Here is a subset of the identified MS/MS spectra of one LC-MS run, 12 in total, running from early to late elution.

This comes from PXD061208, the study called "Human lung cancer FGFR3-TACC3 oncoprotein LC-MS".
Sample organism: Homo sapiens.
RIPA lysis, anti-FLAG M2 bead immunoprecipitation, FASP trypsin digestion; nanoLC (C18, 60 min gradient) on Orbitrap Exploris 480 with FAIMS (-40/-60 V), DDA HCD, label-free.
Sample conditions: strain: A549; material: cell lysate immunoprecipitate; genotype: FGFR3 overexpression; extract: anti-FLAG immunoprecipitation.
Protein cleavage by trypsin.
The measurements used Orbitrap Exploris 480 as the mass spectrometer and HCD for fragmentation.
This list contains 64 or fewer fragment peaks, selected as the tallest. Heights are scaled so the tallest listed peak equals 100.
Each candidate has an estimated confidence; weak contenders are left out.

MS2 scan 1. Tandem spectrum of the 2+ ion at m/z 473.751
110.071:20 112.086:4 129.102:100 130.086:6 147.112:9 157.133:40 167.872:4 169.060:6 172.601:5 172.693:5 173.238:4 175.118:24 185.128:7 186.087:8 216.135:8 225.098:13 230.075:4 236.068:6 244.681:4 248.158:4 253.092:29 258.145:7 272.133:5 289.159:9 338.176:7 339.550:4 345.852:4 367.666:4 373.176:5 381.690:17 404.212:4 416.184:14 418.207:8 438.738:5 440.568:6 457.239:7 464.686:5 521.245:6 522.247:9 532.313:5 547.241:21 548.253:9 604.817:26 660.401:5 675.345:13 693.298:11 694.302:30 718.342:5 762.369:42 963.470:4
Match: ALSKEENR - firm, 99%
Molecular formula: C38H67N13O15; Theoretical neutral mass: 945.4880 Da; Backbone bonds with an ion: 6 of 7; From protein: Elongin-A (ELOA, Q14241); Location: 274-281; Organism: Homo sapiens
Peak identities:
110.071 20 ?
112.086 4 imm(R-NH3)
129.102 100 ?
130.086 6 ?
147.112 9 ?
157.133 40 a_2
167.872 4 ?
169.060 6 ?
172.601 5 ?
172.693 5 ?
173.238 4 ?
175.118 24 y_1
185.128 7 b_2
186.087 8 ?
216.135 8 ?
225.098 13 ?
230.075 4 ?
236.068 6 ?
244.681 4 ?
248.158 4 ?
253.092 29 ?
258.145 7 ?
272.133 5 y_2-NH3
289.159 9 y_2
338.176 7 y_5++
339.550 4 ?
345.852 4 ?
367.666 4 ?
373.176 5 y_6-NH3++
381.690 17 y_6++
404.212 4 ?
416.184 14 ?
418.207 8 y_3
438.738 5 ?
440.568 6 ?
457.239 7 ?
464.686 5 ?
521.245 6 ?
522.247 9 ?
532.313 5 ?
547.241 21 y_4
548.253 9 ?
604.817 26 ?
660.401 5 ?
675.345 13 y_5
693.298 11 ?
694.302 30 ?
718.342 5 ?
762.369 42 y_6
963.470 4 ?

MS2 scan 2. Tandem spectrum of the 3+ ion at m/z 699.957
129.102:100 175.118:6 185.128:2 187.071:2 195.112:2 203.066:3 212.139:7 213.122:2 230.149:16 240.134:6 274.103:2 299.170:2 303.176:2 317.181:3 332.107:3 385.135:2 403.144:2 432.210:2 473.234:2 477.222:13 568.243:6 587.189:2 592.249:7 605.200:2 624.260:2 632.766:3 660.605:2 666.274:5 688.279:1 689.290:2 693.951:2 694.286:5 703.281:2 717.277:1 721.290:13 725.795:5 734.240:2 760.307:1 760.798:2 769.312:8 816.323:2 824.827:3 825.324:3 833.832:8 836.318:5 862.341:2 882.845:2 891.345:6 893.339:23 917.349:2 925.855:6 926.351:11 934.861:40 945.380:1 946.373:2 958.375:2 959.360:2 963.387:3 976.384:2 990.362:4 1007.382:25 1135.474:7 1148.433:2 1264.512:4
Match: TKSDESGEEKNGDEDC[+71.0371]QR - good, 90%
From protein: La-related protein 1 (LARP1, Q6PKG0); Location: 223-240; Organism: Homo sapiens
Peak identities:
129.102 100 ?
175.118 6 y_1
185.128 2 ?
187.071 2 internal GE
195.112 2 ?
203.066 3 internal SD
212.139 7 b_2-H2O
213.122 2 b_2-NH3
230.149 16 b_2
240.134 6 ?
274.103 2 internal ESG
299.170 2 b_3-H2O
303.176 2 y_2
317.181 3 b_3
332.107 3 internal SDE
385.135 2 ?
403.144 2 internal ESGE
432.210 2 b_4
473.234 2 ?
477.222 13 y_3
568.243 6 y_9++
587.189 2 ?
592.249 7 y_4
605.200 2 ?
624.260 2 ?
632.766 3 y_10++
660.605 2 ?
666.274 5 y_17+++
688.279 1 b_7-NH3
689.290 2 b_13++
693.951 2 prec-H2O+++
694.286 5 prec-NH3+++
703.281 2 y_5-H2O
717.277 1 y_12-NH3++
721.290 13 y_5
725.795 5 y_12++
734.240 2 ?
760.307 1 y_13-H2O++
760.798 2 y_13-NH3++
769.312 8 y_13++
816.323 2 ?
824.827 3 y_14-H2O++
825.324 3 y_14-NH3++
833.832 8 y_14++
836.318 5 y_6
862.341 2 ?
882.845 2 ?
891.345 6 y_15++
893.339 23 y_7
917.349 2 ?
925.855 6 y_16-H2O++
926.351 11 y_16-NH3++
934.861 40 y_16++
945.380 1 b_9-H2O
946.373 2 ?
958.375 2 ?
959.360 2 ?
963.387 3 b_9
976.384 2 ?
990.362 4 y_8-NH3
1007.382 25 y_8
1135.474 7 y_9
1148.433 2 ?
1264.512 4 y_10

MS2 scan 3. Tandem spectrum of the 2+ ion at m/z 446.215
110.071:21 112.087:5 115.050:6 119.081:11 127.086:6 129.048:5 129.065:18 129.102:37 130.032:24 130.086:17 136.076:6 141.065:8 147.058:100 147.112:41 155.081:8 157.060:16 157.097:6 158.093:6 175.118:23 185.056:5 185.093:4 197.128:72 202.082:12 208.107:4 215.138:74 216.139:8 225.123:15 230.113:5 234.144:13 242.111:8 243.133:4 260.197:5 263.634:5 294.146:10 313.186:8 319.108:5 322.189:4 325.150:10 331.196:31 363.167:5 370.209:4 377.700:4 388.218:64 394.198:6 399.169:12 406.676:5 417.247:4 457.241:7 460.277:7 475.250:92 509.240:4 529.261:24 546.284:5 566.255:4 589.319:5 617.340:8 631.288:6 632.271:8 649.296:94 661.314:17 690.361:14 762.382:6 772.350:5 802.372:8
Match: ELC[+71.0371]SGPSK - good, 90%
From protein: DNA-3-methyladenine glycosylase (MPG, P29372); Location: 213-220; Organism: Homo sapiens
Peak identities:
110.071 21 ?
112.087 5 ?
115.050 6 ?
119.081 11 ?
127.086 6 internal GP-CO
129.048 5 ?
129.065 18 ?
129.102 37 y_1-H2O
130.032 24 ?
130.086 17 y_1-NH3
136.076 6 ?
141.065 8 ?
147.058 100 ?
147.112 41 y_1
155.081 8 internal GP
157.060 16 ?
157.097 6 internal PS-CO
158.093 6 ?
175.118 23 ?
185.056 5 ?
185.093 4 internal PS
197.128 72 ?
202.082 12 ?
208.107 4 ?
215.138 74 a_2
216.139 8 a_2 iso1
225.123 15 b_2-H2O
230.113 5 ?
234.144 13 y_2
242.111 8 internal SGP
243.133 4 b_2
260.197 5 ?
263.634 5 ?
294.146 10 ?
313.186 8 y_3-H2O
319.108 5 internal C[+71.0371]SG
322.189 4 ?
325.150 10 y_6++
331.196 31 y_3
363.167 5 ?
370.209 4 y_4-H2O
377.700 4 ?
388.218 64 y_4
394.198 6 ?
399.169 12 b_3-H2O
406.676 5 ?
417.247 4 ?
457.241 7 y_5-H2O
460.277 7 ?
475.250 92 y_5
509.240 4 ?
529.261 24 ?
546.284 5 ?
566.255 4 ?
589.319 5 ?
617.340 8 ?
631.288 6 y_6-H2O
632.271 8 y_6-NH3
649.296 94 y_6
661.314 17 ?
690.361 14 ?
762.382 6 y_7
772.350 5 ?
802.372 8 ?

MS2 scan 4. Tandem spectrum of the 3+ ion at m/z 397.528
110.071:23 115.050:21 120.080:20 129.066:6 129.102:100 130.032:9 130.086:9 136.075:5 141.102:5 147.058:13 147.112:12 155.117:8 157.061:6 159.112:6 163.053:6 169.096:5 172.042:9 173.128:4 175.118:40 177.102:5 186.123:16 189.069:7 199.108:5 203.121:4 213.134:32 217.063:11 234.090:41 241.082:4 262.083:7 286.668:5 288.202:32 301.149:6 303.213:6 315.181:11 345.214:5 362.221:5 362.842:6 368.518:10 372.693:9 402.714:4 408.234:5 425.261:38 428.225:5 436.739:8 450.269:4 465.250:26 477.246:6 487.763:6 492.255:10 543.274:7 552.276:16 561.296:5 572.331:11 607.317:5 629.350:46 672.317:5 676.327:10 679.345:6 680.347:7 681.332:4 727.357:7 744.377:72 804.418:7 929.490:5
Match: SC[+71.0371]GKDGFHIR - good, 90%
From protein: Large ribosomal subunit protein uL16 (RPL10, P27635); Location: 79-88; Organism: Homo sapiens
Peak identities:
110.071 23 imm(H)
115.050 21 ?
120.080 20 imm(F)
129.066 6 ?
129.102 100 ?
130.032 9 ?
130.086 9 ?
136.075 5 ?
141.102 5 ?
147.058 13 ?
147.112 12 ?
155.117 8 ?
157.061 6 ?
159.112 6 ?
163.053 6 ?
169.096 5 ?
172.042 9 ?
173.128 4 ?
175.118 40 y_1
177.102 5 ?
186.123 16 internal GK
189.069 7 ?
199.108 5 ?
203.121 4 ?
213.134 32 y_3++
217.063 11 ?
234.090 41 a_2
241.082 4 ?
262.083 7 b_2
286.668 5 y_4++
288.202 32 y_2
301.149 6 internal GKD
303.213 6 ?
315.181 11 y_5++
345.214 5 ?
362.221 5 ?
362.842 6 ?
368.518 10 y_9+++
372.693 9 y_6++
402.714 4 ?
408.234 5 y_3-NH3
425.261 38 y_3
428.225 5 y_7-NH3++
436.739 8 y_7++
450.269 4 ?
465.250 26 y_8++
477.246 6 ?
487.763 6 ?
492.255 10 ?
543.274 7 y_9-H2O++
552.276 16 y_9++
561.296 5 ?
572.331 11 y_4
607.317 5 ?
629.350 46 y_5
672.317 5 ?
676.327 10 ?
679.345 6 ?
680.347 7 ?
681.332 4 ?
727.357 7 y_6-NH3
744.377 72 y_6
804.418 7 ?
929.490 5 y_8

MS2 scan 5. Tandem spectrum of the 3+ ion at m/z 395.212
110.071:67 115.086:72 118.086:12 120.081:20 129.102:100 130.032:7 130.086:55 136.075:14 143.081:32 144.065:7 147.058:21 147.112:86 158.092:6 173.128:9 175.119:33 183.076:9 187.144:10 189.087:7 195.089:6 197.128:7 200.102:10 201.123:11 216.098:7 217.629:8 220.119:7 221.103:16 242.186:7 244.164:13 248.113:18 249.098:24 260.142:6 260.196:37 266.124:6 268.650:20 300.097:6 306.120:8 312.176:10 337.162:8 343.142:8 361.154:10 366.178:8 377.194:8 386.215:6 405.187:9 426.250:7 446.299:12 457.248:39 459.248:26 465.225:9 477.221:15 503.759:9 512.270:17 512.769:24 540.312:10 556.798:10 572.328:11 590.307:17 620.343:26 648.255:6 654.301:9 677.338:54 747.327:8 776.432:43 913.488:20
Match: AAQHGVC[+71.0371]SVLK - good, 90%
From protein: RRP12-like protein (RRP12, Q5JTH9); Location: 255-265; Organism: Homo sapiens
Peak identities:
110.071 67 imm(H)
115.086 72 a_2
118.086 12 ?
120.081 20 ?
129.102 100 y_1-H2O
130.032 7 ?
130.086 55 y_1-NH3
136.075 14 ?
143.081 32 b_2
144.065 7 ?
147.058 21 ?
147.112 86 y_1
158.092 6 ?
173.128 9 ?
175.119 33 ?
183.076 9 ?
187.144 10 ?
189.087 7 ?
195.089 6 internal HG
197.128 7 ?
200.102 10 internal AQ
201.123 11 ?
216.098 7 ?
217.629 8 ?
220.119 7 ?
221.103 16 ?
242.186 7 y_2-H2O
244.164 13 ?
248.113 18 ?
249.098 24 ?
260.142 6 ?
260.196 37 y_2
266.124 6 internal QH
268.650 20 ?
300.097 6 ?
306.120 8 ?
312.176 10 ?
337.162 8 internal AQH
343.142 8 ?
361.154 10 b_7-NH3++
366.178 8 ?
377.194 8 ?
386.215 6 ?
405.187 9 ?
426.250 7 ?
446.299 12 y_4
457.248 39 y_8++
459.248 26 ?
465.225 9 b_5
477.221 15 ?
503.759 9 ?
512.270 17 y_9-H2O++
512.769 24 y_9-NH3++
540.312 10 ?
556.798 10 y_10++
572.328 11 ?
590.307 17 ?
620.343 26 y_5
648.255 6 ?
654.301 9 ?
677.338 54 ?
747.327 8 ?
776.432 43 y_7
913.488 20 y_8

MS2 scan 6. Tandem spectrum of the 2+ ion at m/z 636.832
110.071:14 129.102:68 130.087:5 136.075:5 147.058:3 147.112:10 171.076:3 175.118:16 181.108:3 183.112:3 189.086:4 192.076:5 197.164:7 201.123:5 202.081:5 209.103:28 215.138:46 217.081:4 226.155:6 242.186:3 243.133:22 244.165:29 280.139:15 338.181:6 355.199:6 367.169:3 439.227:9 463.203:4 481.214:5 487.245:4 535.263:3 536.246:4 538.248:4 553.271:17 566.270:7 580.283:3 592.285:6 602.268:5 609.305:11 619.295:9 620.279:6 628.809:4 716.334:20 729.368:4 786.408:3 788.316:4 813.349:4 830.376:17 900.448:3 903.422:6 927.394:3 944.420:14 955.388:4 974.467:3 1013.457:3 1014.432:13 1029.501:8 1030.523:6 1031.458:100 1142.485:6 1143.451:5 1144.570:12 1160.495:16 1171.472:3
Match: KIGAC[+71.0371]ELNEPK - good, 90%
From protein: ATP-dependent RNA helicase DHX29 (DHX29, Q7Z478); Location: 1055-1065; Organism: Homo sapiens
Peak identities:
110.071 14 ?
129.102 68 y_1-H2O
130.087 5 y_1-NH3
136.075 5 ?
147.058 3 ?
147.112 10 y_1
171.076 3 ?
175.118 16 ?
181.108 3 ?
183.112 3 ?
189.086 4 ?
192.076 5 ?
197.164 7 ?
201.123 5 ?
202.081 5 ?
209.103 28 ?
215.138 46 ?
217.081 4 ?
226.155 6 y_2-H2O
242.186 3 b_2
243.133 22 ?
244.165 29 y_2
280.139 15 ?
338.181 6 ?
355.199 6 y_3-H2O
367.169 3 ?
439.227 9 ?
463.203 4 ?
481.214 5 ?
487.245 4 y_4
535.263 3 ?
536.246 4 ?
538.248 4 ?
553.271 17 ?
566.270 7 ?
580.283 3 ?
592.285 6 ?
602.268 5 ?
609.305 11 ?
619.295 9 ?
620.279 6 ?
628.809 4 ?
716.334 20 ?
729.368 4 y_6
786.408 3 b_7
788.316 4 ?
813.349 4 ?
830.376 17 ?
900.448 3 b_8
903.422 6 y_7
927.394 3 ?
944.420 14 ?
955.388 4 ?
974.467 3 y_8
1013.457 3 y_9-H2O
1014.432 13 ?
1029.501 8 b_9
1030.523 6 ?
1031.458 100 ?
1142.485 6 ?
1143.451 5 ?
1144.570 12 y_10
1160.495 16 ?
1171.472 3 ?

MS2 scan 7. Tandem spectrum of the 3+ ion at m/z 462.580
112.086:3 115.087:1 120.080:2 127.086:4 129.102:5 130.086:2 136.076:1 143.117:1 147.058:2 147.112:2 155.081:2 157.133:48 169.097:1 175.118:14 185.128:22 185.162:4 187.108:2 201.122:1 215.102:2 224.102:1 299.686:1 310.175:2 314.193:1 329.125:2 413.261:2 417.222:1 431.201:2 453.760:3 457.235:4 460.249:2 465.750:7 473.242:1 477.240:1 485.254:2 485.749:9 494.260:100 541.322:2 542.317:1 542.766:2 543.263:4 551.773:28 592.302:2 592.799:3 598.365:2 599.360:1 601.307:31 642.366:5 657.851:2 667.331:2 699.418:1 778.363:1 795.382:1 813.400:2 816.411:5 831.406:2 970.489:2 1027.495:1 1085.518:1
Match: ALVDGPC[+71.0371]TQVRR - good, 90%
From protein: Large ribosomal subunit protein eL14 (RPL14, P50914); Location: 36-47; Organism: Homo sapiens
Peak identities:
112.086 3 imm(R-NH3)
115.087 1 ?
120.080 2 ?
127.086 4 internal GP-CO
129.102 5 ?
130.086 2 ?
136.076 1 ?
143.117 1 ?
147.058 2 ?
147.112 2 ?
155.081 2 internal GP
157.133 48 a_2
169.097 1 ?
175.118 14 y_1
185.128 22 b_2
185.162 4 ?
187.108 2 internal VD-CO
201.122 1 ?
215.102 2 internal VD
224.102 1 ?
299.686 1 ?
310.175 2 ?
314.193 1 y_2-NH3
329.125 2 internal GPC[+71.0371]
413.261 2 y_3-NH3
417.222 1 y_6++
431.201 2 ?
453.760 3 ?
457.235 4 y_7-NH3++
460.249 2 ?
465.750 7 y_7++
473.242 1 ?
477.240 1 ?
485.254 2 y_8-H2O++
485.749 9 y_8-NH3++
494.260 100 y_8++
541.322 2 y_4-NH3
542.317 1 ?
542.766 2 y_9-H2O++
543.263 4 y_9-NH3++
551.773 28 y_9++
592.302 2 y_10-H2O++
592.799 3 y_10-NH3++
598.365 2 ?
599.360 1 ?
601.307 31 y_10++
642.366 5 y_5-NH3
657.851 2 y_11++
667.331 2 ?
699.418 1 ?
778.363 1 ?
795.382 1 ?
813.400 2 ?
816.411 5 y_6-NH3
831.406 2 ?
970.489 2 y_8-NH3
1027.495 1 ?
1085.518 1 y_9-NH3

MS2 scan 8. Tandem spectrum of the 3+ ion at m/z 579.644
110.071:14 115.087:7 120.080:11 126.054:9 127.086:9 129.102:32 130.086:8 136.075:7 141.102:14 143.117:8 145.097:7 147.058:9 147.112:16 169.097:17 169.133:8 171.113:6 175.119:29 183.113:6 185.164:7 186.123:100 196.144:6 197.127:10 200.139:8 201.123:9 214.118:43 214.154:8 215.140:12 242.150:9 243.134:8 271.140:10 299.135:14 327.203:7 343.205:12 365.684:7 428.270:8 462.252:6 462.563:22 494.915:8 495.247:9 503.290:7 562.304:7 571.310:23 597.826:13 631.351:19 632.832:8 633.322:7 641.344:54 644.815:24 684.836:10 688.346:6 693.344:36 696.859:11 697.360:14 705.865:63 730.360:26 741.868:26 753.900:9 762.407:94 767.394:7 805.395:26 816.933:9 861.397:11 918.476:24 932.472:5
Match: NVIESATVC[+71.0371]HLRPAR - good, 90%
From protein: E3 ubiquitin-protein ligase SHPRH (SHPRH, Q149N8); Location: 1221-1235; Organism: Homo sapiens
Peak identities:
110.071 14 imm(H)
115.087 7 ?
120.080 11 ?
126.054 9 ?
127.086 9 ?
129.102 32 ?
130.086 8 ?
136.075 7 ?
141.102 14 internal PA-CO
143.117 8 ?
145.097 7 ?
147.058 9 ?
147.112 16 ?
169.097 17 internal PA
169.133 8 ?
171.113 6 ?
175.119 29 y_1
183.113 6 internal TV-H2O
185.164 7 ?
186.123 100 a_2
196.144 6 ?
197.127 10 ?
200.139 8 ?
201.123 9 internal TV
214.118 43 b_2
214.154 8 ?
215.140 12 internal IE-CO
242.150 9 ?
243.134 8 internal IE
271.140 10 ?
299.135 14 ?
327.203 7 b_3
343.205 12 y_3
365.684 7 ?
428.270 8 ?
462.252 6 y_7++
462.563 22 ?
494.915 8 ?
495.247 9 ?
503.290 7 ?
562.304 7 y_9++
571.310 23 ?
597.826 13 y_10++
631.351 19 ?
632.832 8 y_11-NH3++
633.322 7 ?
641.344 54 y_11++
644.815 24 ?
684.836 10 ?
688.346 6 ?
693.344 36 ?
696.859 11 y_12-H2O++
697.360 14 y_12-H2O++ iso1
705.865 63 y_12++
730.360 26 ?
741.868 26 ?
753.900 9 y_13-NH3++
762.407 94 y_13++
767.394 7 ?
805.395 26 ?
816.933 9 ?
861.397 11 ?
918.476 24 ?
932.472 5 ?

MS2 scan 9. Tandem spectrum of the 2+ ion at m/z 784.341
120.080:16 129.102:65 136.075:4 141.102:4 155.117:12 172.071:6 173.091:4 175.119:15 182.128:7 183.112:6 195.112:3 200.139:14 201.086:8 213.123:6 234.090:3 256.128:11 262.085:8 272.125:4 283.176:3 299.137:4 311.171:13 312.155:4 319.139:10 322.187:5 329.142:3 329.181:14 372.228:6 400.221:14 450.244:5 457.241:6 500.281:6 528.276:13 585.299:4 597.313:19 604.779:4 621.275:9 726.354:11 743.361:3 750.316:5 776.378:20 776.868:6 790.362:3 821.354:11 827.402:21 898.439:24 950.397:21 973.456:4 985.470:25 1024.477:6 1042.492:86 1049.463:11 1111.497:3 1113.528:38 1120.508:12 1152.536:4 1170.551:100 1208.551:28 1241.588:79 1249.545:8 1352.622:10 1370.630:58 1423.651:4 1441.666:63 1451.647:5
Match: NGFEAVEAEGSAGC[+71.0371]R - good, 90%
From protein: rRNA N(6)-adenosine-methyltransferase ZCCHC4 (ZCCHC4, Q9H5U6); Location: 6-20; Organism: Homo sapiens
Peak identities:
120.080 16 imm(F)
129.102 65 ?
136.075 4 ?
141.102 4 ?
155.117 12 ?
172.071 6 b_2
173.091 4 ?
175.119 15 y_1
182.128 7 ?
183.112 6 ?
195.112 3 ?
200.139 14 ?
201.086 8 ?
213.123 6 ?
234.090 3 ?
256.128 11 ?
262.085 8 ?
272.125 4 ?
283.176 3 ?
299.137 4 ?
311.171 13 ?
312.155 4 ?
319.139 10 b_3
322.187 5 ?
329.142 3 ?
329.181 14 ?
372.228 6 ?
400.221 14 ?
450.244 5 ?
457.241 6 ?
500.281 6 ?
528.276 13 ?
585.299 4 ?
597.313 19 ?
604.779 4 ?
621.275 9 y_6
726.354 11 ?
743.361 3 ?
750.316 5 y_7
776.378 20 ?
776.868 6 ?
790.362 3 ?
821.354 11 y_8
827.402 21 ?
898.439 24 ?
950.397 21 y_9
973.456 4 ?
985.470 25 ?
1024.477 6 ?
1042.492 86 ?
1049.463 11 y_10
1111.497 3 ?
1113.528 38 ?
1120.508 12 y_11
1152.536 4 ?
1170.551 100 ?
1208.551 28 ?
1241.588 79 ?
1249.545 8 y_12
1352.622 10 ?
1370.630 58 ?
1423.651 4 ?
1441.666 63 ?
1451.647 5 ?

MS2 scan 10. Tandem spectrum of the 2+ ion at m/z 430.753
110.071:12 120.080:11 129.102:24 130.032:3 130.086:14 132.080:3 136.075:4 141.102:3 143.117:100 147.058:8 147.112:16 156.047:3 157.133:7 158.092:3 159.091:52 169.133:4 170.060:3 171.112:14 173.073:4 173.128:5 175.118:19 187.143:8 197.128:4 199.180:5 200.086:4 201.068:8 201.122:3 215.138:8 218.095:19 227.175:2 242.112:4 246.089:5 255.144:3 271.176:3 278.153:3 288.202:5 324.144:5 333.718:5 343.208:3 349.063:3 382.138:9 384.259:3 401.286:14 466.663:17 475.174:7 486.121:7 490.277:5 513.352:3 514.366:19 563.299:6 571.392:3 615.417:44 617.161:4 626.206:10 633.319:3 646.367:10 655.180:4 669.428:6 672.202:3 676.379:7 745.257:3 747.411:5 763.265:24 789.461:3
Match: AC[+71.0371]TILLR - good, 90%
From protein: T-complex protein 1 subunit gamma (CCT3, P49368); Location: 371-377; Organism: Homo sapiens
Peak identities:
110.071 12 ?
120.080 11 ?
129.102 24 ?
130.032 3 ?
130.086 14 ?
132.080 3 ?
136.075 4 ?
141.102 3 ?
143.117 100 ?
147.058 8 ?
147.112 16 ?
156.047 3 ?
157.133 7 ?
158.092 3 y_1-NH3
159.091 52 ?
169.133 4 ?
170.060 3 ?
171.112 14 ?
173.073 4 ?
173.128 5 ?
175.118 19 y_1
187.143 8 ?
197.128 4 ?
199.180 5 ?
200.086 4 ?
201.068 8 ?
201.122 3 ?
215.138 8 ?
218.095 19 a_2
227.175 2 ?
242.112 4 ?
246.089 5 b_2
255.144 3 ?
271.176 3 y_2-NH3
278.153 3 ?
288.202 5 y_2
324.144 5 ?
333.718 5 ?
343.208 3 ?
349.063 3 ?
382.138 9 ?
384.259 3 y_3-NH3
401.286 14 y_3
466.663 17 ?
475.174 7 ?
486.121 7 ?
490.277 5 ?
513.352 3 ?
514.366 19 y_4
563.299 6 ?
571.392 3 ?
615.417 44 y_5
617.161 4 ?
626.206 10 ?
633.319 3 ?
646.367 10 ?
655.180 4 ?
669.428 6 ?
672.202 3 ?
676.379 7 ?
745.257 3 ?
747.411 5 ?
763.265 24 ?
789.461 3 y_6

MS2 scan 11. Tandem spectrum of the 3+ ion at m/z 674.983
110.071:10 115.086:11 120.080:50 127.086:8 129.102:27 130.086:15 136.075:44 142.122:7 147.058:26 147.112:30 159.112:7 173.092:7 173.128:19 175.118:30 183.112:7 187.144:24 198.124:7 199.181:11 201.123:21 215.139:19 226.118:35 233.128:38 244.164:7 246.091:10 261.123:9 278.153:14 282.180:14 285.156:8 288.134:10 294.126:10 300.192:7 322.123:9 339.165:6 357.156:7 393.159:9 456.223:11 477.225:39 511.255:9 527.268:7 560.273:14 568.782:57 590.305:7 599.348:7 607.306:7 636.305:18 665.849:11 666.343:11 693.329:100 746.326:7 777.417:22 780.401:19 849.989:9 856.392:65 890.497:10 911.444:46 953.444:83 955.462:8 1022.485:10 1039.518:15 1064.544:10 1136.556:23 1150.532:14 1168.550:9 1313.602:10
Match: LSVAC[+71.0371]FYGGTPYGGQFER - good, 90%
From protein: Nucleolar RNA helicase 2 (DDX21, Q9NR30); Location: 287-304; Organism: Homo sapiens
Peak identities:
110.071 10 ?
115.086 11 ?
120.080 50 imm(F)
127.086 8 ?
129.102 27 ?
130.086 15 ?
136.075 44 imm(Y)
142.122 7 ?
147.058 26 ?
147.112 30 ?
159.112 7 ?
173.092 7 ?
173.128 19 a_2
175.118 30 y_1
183.112 7 b_2-H2O
187.144 24 ?
198.124 7 ?
199.181 11 ?
201.123 21 b_2
215.139 19 ?
226.118 35 y_3++
233.128 38 internal PY-CO
244.164 7 ?
246.091 10 internal AC[+71.0371]
261.123 9 internal PY
278.153 14 ?
282.180 14 b_3-H2O
285.156 8 ?
288.134 10 ?
294.126 10 internal C[+71.0371]F-CO
300.192 7 b_3
322.123 9 internal C[+71.0371]F
339.165 6 ?
357.156 7 ?
393.159 9 internal AC[+71.0371]F
456.223 11 ?
477.225 39 y_8++
511.255 9 ?
527.268 7 b_5-H2O
560.273 14 ?
568.782 57 ?
590.305 7 ?
599.348 7 ?
607.306 7 ?
636.305 18 y_5
665.849 11 ?
666.343 11 ?
693.329 100 y_6
746.326 7 ?
777.417 22 ?
780.401 19 ?
849.989 9 ?
856.392 65 y_7
890.497 10 ?
911.444 46 ?
953.444 83 y_8
955.462 8 ?
1022.485 10 ?
1039.518 15 ?
1064.544 10 ?
1136.556 23 ?
1150.532 14 y_11-H2O
1168.550 9 ?
1313.602 10 ?

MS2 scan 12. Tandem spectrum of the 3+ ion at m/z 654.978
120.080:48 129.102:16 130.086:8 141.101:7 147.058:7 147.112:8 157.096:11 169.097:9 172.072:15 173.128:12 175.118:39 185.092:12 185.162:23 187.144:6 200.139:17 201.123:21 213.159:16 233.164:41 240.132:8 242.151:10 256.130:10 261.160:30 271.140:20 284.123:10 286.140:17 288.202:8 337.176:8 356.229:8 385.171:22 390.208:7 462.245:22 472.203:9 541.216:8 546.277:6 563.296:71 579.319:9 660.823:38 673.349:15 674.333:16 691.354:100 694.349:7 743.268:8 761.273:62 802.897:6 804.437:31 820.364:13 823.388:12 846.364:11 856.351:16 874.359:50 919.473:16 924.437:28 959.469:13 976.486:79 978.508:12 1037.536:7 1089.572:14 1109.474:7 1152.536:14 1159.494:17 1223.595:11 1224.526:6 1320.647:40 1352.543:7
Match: SPAESC[+71.0371]DLLGDIQTC[+71.0371]IR - good, 90%
From protein: Myb-binding protein 1A (MYBBP1A, Q9BQG0); Location: 609-625; Organism: Homo sapiens
Peak identities:
120.080 48 ?
129.102 16 ?
130.086 8 ?
141.101 7 internal PA-CO
147.058 7 ?
147.112 8 ?
157.096 11 a_2
169.097 9 internal PA
172.072 15 ?
173.128 12 ?
175.118 39 y_1
185.092 12 b_2
185.162 23 ?
187.144 6 ?
200.139 17 ?
201.123 21 ?
213.159 16 ?
233.164 41 ?
240.132 8 ?
242.151 10 internal IQ
256.130 10 b_3
261.160 30 ?
271.140 20 ?
284.123 10 ?
286.140 17 internal LGD
288.202 8 y_2
337.176 8 y_5-H2O++
356.229 8 ?
385.171 22 b_4
390.208 7 ?
462.245 22 y_3
472.203 9 b_5
541.216 8 ?
546.277 6 ?
563.296 71 y_4
579.319 9 ?
660.823 38 ?
673.349 15 y_5-H2O
674.333 16 y_5-NH3
691.354 100 y_5
694.349 7 ?
743.268 8 b_7-H2O
761.273 62 b_7
802.897 6 ?
804.437 31 y_6
820.364 13 ?
823.388 12 ?
846.364 11 a_8
856.351 16 b_8-H2O
874.359 50 b_8
919.473 16 y_7
924.437 28 ?
959.469 13 ?
976.486 79 y_8
978.508 12 ?
1037.536 7 ?
1089.572 14 y_9
1109.474 7 ?
1152.536 14 ?
1159.494 17 b_11
1223.595 11 ?
1224.526 6 ?
1320.647 40 ?
1352.543 7 ?
Likely also present: LFVGNLPADITEDEFKR (3+), giving 261.16: b_2; 579.32: y_4; 694.35: y_5; 823.39: y_6; 924.44: y_7; 1223.60: y_10; 1320.65: y_11